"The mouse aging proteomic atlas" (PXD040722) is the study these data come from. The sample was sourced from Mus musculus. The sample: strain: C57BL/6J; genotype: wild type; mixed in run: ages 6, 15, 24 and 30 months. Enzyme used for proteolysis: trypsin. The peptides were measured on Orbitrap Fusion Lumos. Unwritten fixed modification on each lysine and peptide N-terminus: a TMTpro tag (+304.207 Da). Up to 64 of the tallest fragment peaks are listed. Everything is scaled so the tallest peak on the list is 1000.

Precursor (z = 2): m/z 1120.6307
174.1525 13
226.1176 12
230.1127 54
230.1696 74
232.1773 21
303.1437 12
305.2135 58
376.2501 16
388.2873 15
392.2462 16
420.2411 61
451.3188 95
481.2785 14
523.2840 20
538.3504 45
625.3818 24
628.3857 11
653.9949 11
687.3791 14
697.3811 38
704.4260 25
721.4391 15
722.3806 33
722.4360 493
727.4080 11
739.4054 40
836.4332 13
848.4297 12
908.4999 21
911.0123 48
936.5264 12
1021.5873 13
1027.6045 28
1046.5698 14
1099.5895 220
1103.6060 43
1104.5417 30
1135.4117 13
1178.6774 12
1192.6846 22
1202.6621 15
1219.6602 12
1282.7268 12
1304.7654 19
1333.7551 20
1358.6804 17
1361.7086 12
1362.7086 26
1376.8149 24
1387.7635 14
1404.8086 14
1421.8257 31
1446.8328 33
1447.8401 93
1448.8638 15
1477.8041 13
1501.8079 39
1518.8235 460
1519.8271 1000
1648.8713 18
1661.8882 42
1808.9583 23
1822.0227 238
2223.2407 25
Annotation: 451.3188 = y1; 538.3504 = y2; 625.3818 = y3; 722.4360 = y4; 908.4999 = y6; 1021.5873 = y7; 1404.8086 = y11; 911.0123 = y14^2; 420.2411 = b1; 739.4054 = b3; 1518.8235 = b11; 704.4260 = y4-H2O; 1387.7635 = y11-NH3; 722.3806 = b3-NH3; 1501.8079 = b11-NH3; 392.2462 = a1; 481.2785 = internal PQVGV; 305.2135 = tag ion
ID: DYRPQVGVIADPSSK [firm]
Modified residues: only the fixed ones | Theoretical neutral mass: 2239.2458 Da | Precursor mass error: +0.5 ppm | Cleavages seen: 9 of 14 | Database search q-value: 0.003 | Species: Mus musculus | Neutral mass: 2239.247 Da | Stretches of unproven order: Y2-R3, Q5-V8, A10-D11